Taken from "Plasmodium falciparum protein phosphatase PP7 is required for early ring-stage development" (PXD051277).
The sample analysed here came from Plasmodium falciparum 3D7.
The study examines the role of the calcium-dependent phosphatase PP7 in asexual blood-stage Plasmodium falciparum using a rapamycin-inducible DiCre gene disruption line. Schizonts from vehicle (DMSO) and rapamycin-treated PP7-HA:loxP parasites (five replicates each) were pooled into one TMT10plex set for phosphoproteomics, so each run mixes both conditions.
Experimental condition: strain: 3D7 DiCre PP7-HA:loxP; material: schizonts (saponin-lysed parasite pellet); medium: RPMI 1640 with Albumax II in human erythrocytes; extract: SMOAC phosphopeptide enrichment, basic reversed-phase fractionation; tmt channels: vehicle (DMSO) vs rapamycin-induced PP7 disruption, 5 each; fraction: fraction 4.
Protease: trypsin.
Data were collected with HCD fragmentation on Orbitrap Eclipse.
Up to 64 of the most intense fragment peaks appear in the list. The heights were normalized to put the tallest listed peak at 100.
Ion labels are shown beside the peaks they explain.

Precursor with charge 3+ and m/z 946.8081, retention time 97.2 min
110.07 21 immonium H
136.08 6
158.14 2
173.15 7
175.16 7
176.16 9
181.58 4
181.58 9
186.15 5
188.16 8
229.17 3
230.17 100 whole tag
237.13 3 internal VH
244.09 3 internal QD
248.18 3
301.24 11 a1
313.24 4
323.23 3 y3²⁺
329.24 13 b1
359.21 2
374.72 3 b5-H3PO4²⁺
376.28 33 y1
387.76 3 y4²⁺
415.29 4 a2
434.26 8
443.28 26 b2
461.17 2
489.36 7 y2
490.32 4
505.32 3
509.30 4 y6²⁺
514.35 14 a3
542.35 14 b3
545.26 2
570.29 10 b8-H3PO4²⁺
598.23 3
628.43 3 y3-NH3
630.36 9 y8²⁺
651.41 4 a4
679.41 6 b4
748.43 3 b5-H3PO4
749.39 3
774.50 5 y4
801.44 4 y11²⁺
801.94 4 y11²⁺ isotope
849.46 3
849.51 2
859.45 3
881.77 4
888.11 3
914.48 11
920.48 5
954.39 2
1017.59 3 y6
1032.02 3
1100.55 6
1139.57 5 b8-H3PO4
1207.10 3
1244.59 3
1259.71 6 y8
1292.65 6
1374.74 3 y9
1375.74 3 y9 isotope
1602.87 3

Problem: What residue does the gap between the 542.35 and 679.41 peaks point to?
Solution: Subtraction gives 137.06, which matches the residue mass of histidine (H) (137.06).

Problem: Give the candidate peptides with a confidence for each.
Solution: [TMT6plex]-VNVHS[Phospho]FEDVQDLENEERLK[TMT6plex]
Probability: 99%